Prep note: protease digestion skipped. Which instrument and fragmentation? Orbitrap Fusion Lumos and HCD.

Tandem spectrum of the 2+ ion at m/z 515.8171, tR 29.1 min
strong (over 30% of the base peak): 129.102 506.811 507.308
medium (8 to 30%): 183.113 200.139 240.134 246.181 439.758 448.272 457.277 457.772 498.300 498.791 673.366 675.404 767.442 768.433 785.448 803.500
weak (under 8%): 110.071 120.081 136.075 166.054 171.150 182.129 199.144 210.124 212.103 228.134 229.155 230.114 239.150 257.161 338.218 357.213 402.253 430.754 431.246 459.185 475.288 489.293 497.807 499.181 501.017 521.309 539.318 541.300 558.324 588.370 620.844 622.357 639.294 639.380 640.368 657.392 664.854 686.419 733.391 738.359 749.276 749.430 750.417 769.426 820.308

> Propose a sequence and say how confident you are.
QVKSLTQKV 99%

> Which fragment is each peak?
200.139 a2, 210.124 b2-H2O, 212.103 internal TQ-H2O, 228.134 b2, 229.155 y2-NH3, 230.114 internal TQ, 246.181 y2, 257.161 internal QK, 338.218 b3-H2O, 357.213 y3-NH3, 402.253 y7++, 448.272 b8-H2O++, 457.277 b8++, 475.288 y4, 506.811 prec-H2O++, 507.308 prec-NH3++, 539.318 b5-NH3, 588.370 y5, 639.380 b6-H2O, 640.368 b6-NH3, 657.392 b6, 675.404 y6, 767.442 b7-H2O, 785.448 b7, 803.500 y7

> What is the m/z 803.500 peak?
m/z 803.500 = y7; the last 7 residues (KSLTQKV), charge 1+.